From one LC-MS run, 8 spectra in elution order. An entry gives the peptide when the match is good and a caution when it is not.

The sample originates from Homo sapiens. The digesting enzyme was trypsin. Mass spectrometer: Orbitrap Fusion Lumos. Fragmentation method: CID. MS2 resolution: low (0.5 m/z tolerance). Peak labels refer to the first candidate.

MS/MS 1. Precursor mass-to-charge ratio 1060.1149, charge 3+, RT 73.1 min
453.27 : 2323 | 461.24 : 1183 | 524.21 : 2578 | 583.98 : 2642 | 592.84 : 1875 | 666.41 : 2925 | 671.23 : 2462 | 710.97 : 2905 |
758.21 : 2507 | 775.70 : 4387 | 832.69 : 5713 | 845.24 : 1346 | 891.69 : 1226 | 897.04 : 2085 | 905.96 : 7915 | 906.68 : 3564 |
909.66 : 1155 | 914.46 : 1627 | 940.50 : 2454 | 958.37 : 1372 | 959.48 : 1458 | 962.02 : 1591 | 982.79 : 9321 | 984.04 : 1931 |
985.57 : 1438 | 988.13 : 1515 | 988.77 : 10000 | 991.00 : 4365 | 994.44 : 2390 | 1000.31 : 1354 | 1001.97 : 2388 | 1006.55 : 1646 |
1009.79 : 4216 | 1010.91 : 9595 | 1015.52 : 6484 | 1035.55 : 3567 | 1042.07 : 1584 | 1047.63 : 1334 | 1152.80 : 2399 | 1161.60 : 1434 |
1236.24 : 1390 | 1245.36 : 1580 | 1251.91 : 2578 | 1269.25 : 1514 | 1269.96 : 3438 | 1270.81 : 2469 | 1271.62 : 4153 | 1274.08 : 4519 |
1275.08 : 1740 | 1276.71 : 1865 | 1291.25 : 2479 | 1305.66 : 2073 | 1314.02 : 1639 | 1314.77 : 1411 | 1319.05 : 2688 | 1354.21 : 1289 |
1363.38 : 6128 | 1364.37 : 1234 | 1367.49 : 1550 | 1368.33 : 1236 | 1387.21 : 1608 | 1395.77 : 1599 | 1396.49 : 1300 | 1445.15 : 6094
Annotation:
453.27	y_3+ +YDR
524.21	y_4+ +A
671.23	y_5+ +F
758.21	y_6+ +S
845.24	y_7+ +S
1367.49	y_11+
988.77	y_16++
710.97	b_12++
775.70	b_13++ +E
832.69	b_14++ +N
905.96	b_15++ +F
1363.38	b_23++
914.46	y_8-H3PO4+
994.44	y_8-H2O+
982.79	y_17-H3PO4++
897.04	b_15-H2O++
991.00	b_17-H3PO4++
1395.77	b_24-H3PO4++
1161.60	y_20++ or b_20-H3PO4++
1314.02	b_23-H3PO4++ or y_24-H3PO4++
1368.33	y_11+ isotope
Best hit: (+229.16)-SHTVTTTASSFAENFS(+79.97)TSS(+79.97)SSFAYDR with an M+1 precursor 0.15 or (+229.16)-SHTVTTTASSFAENFSTS(+79.97)S(+79.97)SSFAYDR with an M+1 precursor 0.10 or (+229.16)-SHTVTTTASSFAENFS(+79.97)TS(+79.97)SSSFAYDR with an M+1 precursor 0.10 or (+229.16)-SHTVTTTASSFAENFS(+79.97)TSSS(+79.97)SFAYDR with an M+1 precursor 0.05 or other 0.60
Neutral mass: 3177.323 Da (M+1 peak)

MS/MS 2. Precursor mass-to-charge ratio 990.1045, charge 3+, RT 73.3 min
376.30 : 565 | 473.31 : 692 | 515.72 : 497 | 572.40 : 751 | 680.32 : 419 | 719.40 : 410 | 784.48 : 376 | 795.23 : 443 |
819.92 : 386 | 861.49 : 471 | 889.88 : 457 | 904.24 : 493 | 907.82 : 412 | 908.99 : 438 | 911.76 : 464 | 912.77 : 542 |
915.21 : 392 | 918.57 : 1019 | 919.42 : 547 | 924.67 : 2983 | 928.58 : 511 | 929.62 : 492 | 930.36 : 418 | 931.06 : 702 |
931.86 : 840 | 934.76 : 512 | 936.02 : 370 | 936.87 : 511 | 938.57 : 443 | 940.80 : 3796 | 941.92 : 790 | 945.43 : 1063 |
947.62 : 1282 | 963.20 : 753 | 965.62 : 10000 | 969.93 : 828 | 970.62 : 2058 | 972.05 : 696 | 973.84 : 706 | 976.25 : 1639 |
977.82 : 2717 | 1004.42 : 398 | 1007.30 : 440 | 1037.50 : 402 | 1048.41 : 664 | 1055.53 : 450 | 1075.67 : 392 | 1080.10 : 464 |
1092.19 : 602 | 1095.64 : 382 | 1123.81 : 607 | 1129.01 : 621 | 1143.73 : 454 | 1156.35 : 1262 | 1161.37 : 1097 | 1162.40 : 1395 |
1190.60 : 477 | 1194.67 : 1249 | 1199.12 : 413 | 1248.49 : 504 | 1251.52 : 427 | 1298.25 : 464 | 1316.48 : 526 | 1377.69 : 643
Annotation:
680.32	y_6+
976.25	y_8+ +S(+79.97)E
904.24	y_16++
1048.41	b_8+
1161.37	b_9+ +L
1248.49	b_10+ +S
1377.69	b_11+ +E
889.88	b_15++
911.76	y_17-H3PO4++
947.62	b_16++ or b_7+
Best hit: (+229.16)-FQGASNLTLSETQN(+0.98)GDVS(+79.97)EETMGSR 0.75 or (+229.16)-FQGASNLTLSETQ(+0.98)NGDVS(+79.97)EETMGSR 0.05 or other 0.20
Neutral mass: 2967.292 Da

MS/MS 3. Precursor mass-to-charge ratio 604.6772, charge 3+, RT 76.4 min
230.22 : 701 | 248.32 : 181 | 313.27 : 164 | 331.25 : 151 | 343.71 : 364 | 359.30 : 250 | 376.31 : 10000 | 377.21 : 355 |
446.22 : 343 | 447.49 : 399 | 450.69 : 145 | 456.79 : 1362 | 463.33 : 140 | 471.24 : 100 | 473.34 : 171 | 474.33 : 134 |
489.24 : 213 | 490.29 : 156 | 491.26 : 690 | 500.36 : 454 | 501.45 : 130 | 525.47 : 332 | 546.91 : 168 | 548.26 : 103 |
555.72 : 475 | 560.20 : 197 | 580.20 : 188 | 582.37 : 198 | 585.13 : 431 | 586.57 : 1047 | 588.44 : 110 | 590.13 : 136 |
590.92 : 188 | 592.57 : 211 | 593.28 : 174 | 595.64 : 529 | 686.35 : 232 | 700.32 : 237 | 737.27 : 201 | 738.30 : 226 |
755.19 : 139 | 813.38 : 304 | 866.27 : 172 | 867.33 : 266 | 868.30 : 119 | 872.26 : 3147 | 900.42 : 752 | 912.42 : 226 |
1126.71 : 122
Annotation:
376.31	y_1+ +K(+229.16)
686.35	y_5+
343.71	y_5++
912.42	y_7+ +PE
456.79	y_7++
500.36	y_8++ +S
700.32	b_4+
813.38	b_5+ +L
900.42	b_6+ +S
446.22	y_2-NH3+
377.21	y_1+ isotope
Best hit: (+229.16)-IEEVLSPEGS(-18.01)PSK(+229.16) 0.85 or other 0.15
Mods: a TMT 6/10/11-plex tag on the N-terminus, dehydration on S10 and a TMT 6/10/11-plex tag on K13
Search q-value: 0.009
Neutral mass: 1811.010 Da

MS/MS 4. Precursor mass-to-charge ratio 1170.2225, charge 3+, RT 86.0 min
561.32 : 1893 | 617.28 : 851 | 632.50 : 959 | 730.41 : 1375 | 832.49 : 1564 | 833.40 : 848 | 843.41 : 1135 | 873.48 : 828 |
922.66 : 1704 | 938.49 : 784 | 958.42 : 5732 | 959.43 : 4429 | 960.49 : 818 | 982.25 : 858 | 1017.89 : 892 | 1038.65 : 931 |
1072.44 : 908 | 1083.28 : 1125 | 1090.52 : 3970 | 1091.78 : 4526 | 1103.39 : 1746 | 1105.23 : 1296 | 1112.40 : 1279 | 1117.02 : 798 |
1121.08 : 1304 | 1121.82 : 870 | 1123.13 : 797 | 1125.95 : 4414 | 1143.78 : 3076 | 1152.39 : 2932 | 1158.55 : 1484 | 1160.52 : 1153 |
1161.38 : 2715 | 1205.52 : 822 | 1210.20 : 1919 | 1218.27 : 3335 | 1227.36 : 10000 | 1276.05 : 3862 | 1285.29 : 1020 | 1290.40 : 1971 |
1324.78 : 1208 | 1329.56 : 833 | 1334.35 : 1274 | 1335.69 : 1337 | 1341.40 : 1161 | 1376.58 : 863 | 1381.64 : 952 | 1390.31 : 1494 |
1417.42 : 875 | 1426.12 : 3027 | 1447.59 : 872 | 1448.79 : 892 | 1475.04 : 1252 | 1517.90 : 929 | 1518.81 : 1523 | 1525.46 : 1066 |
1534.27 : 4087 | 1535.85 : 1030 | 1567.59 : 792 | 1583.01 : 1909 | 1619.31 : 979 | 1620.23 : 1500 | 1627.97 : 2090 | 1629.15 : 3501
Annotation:
561.32	y_3+ +GQK(+229.16)
832.49	y_6+ +SLA
1090.52	y_8+ +EE
1205.52	y_9+ +D
1276.05	y_22++
617.28	b_4+
730.41	b_5+ +L
843.41	b_6+ +L
958.42	b_7+ +D
1376.58	b_11+
1447.59	b_12+ +A
938.49	y_16-H3PO4++
1123.13	y_19-H2O++
1426.12	y_26-H3PO4++
1038.65	b_19-H3PO4++
1160.52	b_21-H3PO4++
1329.56	b_23-H2O++
1517.90	b_28-H3PO4++
833.40	y_6+ isotope
959.43	b_7+ isotope
Best hit: (+229.16)-DSQGLLDSSLMASGTASRS(+79.97)EDEESLAGQK(+229.16) with an M+1 precursor 0.40 or (+229.16)-DSQGLLDSSLMASGTAS(+79.97)RSEDEESLAGQK(+229.16) with an M+1 precursor 0.30 or (+229.16)-DSQGLLDSSLMASGT(+79.97)ASRSEDEESLAGQK(+229.16) with an M+1 precursor 0.15 or (+229.16)-DSQGLLDSSLMAS(+79.97)GTASRSEDEESLAGQK(+229.16) with an M+1 precursor 0.10
Neutral mass: 3507.646 Da (M+1 peak)

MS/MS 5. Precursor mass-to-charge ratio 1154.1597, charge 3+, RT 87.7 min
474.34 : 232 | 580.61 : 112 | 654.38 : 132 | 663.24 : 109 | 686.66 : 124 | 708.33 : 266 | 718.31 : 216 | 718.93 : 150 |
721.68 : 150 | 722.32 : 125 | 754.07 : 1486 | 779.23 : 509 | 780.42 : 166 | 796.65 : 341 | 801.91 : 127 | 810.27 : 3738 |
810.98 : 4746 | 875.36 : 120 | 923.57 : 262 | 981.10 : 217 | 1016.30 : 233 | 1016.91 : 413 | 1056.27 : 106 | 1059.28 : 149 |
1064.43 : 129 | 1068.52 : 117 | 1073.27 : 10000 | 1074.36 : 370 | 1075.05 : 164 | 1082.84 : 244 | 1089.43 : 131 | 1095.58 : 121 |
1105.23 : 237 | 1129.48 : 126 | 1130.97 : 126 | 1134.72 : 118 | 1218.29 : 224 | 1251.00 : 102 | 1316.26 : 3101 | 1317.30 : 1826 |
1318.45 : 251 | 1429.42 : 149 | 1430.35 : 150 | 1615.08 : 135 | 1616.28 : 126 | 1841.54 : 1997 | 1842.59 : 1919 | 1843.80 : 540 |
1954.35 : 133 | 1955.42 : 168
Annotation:
1316.26	y_11+
1429.42	y_12+ +I
1841.54	y_16+
474.34	b_2+ +(+229.16)-ML
708.33	b_4+ +PH
779.23	b_5+ +A
718.31	b_11++
754.07	b_12++ +A
810.27	b_13++ +I
923.57	b_15++ +PE
981.10	b_16++ +D
1016.91	b_17++ +A
1073.27	b_18++ +I
1218.29	y_11-H3PO4+
780.42	b_5+ isotope
1317.30	y_11+ isotope
1430.35	y_12+ isotope
1842.59	y_16+ isotope
Best hit: (+229.16)-MLPHAPGVQM(+15.99)QAIPEDAIPEES(+79.97)GDEDEDD 0.90
Mods: a TMT 6/10/11-plex tag on the N-terminus, oxidation on M10 and phosphorylation on S22
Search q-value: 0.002
Neutral mass: 3459.457 Da
Specificity: one end was not made by the enzyme

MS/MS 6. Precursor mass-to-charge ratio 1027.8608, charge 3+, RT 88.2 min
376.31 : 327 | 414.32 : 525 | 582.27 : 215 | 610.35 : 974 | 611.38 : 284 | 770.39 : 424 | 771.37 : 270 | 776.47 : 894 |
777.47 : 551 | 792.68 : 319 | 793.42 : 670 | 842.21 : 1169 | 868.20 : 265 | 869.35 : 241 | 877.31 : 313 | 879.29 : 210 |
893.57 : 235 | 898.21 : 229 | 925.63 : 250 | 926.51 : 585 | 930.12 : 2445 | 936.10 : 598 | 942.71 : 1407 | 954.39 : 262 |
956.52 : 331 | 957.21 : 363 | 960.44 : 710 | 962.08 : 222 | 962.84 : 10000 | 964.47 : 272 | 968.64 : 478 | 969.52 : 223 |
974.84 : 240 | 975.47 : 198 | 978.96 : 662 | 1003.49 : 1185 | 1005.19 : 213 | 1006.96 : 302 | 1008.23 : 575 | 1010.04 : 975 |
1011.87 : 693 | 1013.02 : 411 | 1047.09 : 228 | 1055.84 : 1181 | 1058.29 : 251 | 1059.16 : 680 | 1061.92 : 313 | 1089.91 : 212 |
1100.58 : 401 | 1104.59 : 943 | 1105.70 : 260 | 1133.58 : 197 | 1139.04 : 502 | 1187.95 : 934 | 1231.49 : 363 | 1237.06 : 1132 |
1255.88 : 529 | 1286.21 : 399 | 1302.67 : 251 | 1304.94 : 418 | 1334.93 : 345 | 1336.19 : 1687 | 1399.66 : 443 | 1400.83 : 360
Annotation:
376.31	y_1+ +K(+229.16)
1231.49	y_8+
1302.67	y_9+ +A
1399.66	y_10+ +P
1104.59	y_15++
1334.93	y_19++
414.32	b_2+ +(+229.16)-LA
610.35	b_4+ +PV
1100.58	b_8+
842.21	b_11++ +PQK(+229.16)
770.39	y_5-H3PO4+
1133.58	y_8-H3PO4+
1139.04	y_16-H3PO4++
776.47	b_6-H3PO4+
877.31	b_13-H3PO4++
925.63	b_14-H3PO4++
975.47	b_15-H3PO4++
1304.94	b_20-H3PO4++
942.71	y_13-H3PO4++ or y_12++
1055.84	y_15-H3PO4++ or y_14++
1187.95	y_16++ or y_17-H3PO4++
1237.06	y_17++ or y_18-H3PO4++
611.38	b_4+ isotope
777.47	b_6-H3PO4+ isotope
1400.83	y_10+ isotope
Best hit: (+229.16)-LAPVPS(+79.97)PEPQK(+229.16)PAPVS(+79.97)PES(+79.97)VK(+229.16) 0.98
Mods: a TMT 6/10/11-plex tag on the N-terminus, phosphorylation on S6, a TMT 6/10/11-plex tag on K11, phosphorylation on S16, phosphorylation on S19 and a TMT 6/10/11-plex tag on K21
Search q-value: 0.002
Neutral mass: 3080.561 Da

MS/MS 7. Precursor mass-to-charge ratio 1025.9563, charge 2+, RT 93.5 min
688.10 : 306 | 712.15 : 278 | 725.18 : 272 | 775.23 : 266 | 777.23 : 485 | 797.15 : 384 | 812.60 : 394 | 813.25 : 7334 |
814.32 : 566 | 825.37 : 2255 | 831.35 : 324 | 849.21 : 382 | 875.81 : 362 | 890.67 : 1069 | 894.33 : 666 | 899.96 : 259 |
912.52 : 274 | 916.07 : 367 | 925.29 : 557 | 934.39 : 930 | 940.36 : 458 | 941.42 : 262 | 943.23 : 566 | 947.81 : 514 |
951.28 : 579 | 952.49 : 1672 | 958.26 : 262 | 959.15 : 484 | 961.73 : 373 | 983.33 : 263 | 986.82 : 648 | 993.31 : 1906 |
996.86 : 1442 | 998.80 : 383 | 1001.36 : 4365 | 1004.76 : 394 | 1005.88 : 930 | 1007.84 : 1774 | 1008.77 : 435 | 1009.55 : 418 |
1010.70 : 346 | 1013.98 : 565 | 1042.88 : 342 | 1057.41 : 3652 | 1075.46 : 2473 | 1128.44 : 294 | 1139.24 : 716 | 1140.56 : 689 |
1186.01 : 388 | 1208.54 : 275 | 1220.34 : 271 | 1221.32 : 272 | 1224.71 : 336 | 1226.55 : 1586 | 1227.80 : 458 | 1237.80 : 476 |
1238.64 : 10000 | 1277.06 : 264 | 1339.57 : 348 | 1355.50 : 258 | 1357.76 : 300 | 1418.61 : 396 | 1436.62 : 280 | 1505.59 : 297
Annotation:
813.25	y_8+
1226.55	y_11+ +SYY
1339.57	y_12+ +L
712.15	b_4+
825.37	b_5+ +L
912.52	b_6+ +S
1075.46	b_7+ +Y
1238.64	b_8+ +Y
1208.54	y_11-H2O+
894.33	b_6-H2O+
1057.41	b_7-H2O+
1140.56	b_8-H3PO4+
1418.61	b_10-H2O+
1505.59	b_11-H2O+
Best hit: (+229.16)-SS(+79.97)LDLSYYPTSSSTSF 0.60 or (+229.16)-S(+79.97)SLDLSYYPTSSSTSF 0.30
Neutral mass: 2049.898 Da

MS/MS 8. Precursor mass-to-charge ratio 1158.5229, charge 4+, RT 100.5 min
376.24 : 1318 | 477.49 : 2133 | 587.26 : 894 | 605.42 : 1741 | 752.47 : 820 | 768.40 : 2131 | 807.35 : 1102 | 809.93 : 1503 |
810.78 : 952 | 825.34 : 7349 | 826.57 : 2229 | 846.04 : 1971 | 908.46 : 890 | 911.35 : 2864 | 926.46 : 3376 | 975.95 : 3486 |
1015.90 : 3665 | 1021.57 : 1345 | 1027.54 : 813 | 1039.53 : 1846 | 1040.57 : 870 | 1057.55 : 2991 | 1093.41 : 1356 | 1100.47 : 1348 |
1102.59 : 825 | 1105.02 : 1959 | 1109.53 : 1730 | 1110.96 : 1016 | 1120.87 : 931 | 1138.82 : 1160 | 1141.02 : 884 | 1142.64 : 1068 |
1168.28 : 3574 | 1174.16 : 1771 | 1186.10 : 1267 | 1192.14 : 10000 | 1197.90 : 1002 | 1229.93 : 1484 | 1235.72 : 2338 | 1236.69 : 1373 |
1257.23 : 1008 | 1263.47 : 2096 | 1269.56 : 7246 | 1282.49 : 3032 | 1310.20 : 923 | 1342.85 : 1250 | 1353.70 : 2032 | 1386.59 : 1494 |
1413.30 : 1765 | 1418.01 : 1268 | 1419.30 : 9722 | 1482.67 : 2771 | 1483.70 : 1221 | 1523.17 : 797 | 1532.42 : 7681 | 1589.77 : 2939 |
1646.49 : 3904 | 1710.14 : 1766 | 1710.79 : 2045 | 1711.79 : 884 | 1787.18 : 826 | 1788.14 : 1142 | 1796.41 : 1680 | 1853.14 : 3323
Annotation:
376.24	y_1+ +K(+229.16)
477.49	y_2+ +T
605.42	y_3+ +Q
768.40	y_4+ +Y
825.34	y_5+ +G
926.46	y_6+ +T
1039.53	y_7+ +L
1027.54	y_16++
846.04	b_11++
911.35	b_12++ +M
975.95	b_13++ +E
1353.70	b_18++
1418.01	b_19++ +E
1482.67	b_20++ +E
1532.42	b_21++ +V
1589.77	b_22++ +D
1646.49	b_23++ +L
1710.14	b_24++ +Q
1796.41	b_26++ +TA
1853.14	b_27++ +L
807.35	y_5-H2O+
908.46	y_6-H2O+
1021.57	y_7-H2O+
1523.17	b_21-H2O++
1787.18	b_26-H2O++
587.26	b_1+ or y_3-H2O+
1040.57	y_7+ isotope
Best hit: (+229.16)-K(+229.16)GELMEN(+0.98)DQDAMEY(+79.97)S(+79.97)SEEEEVDLQTALTGYQTK(+229.16) with an M+1 precursor 0.70 or (+229.16)-K(+229.16)GELMENDQ(+0.98)DAMEY(+79.97)S(+79.97)SEEEEVDLQTALTGYQTK(+229.16) with an M+1 precursor 0.20
Neutral mass: 4630.062 Da (M+1 peak)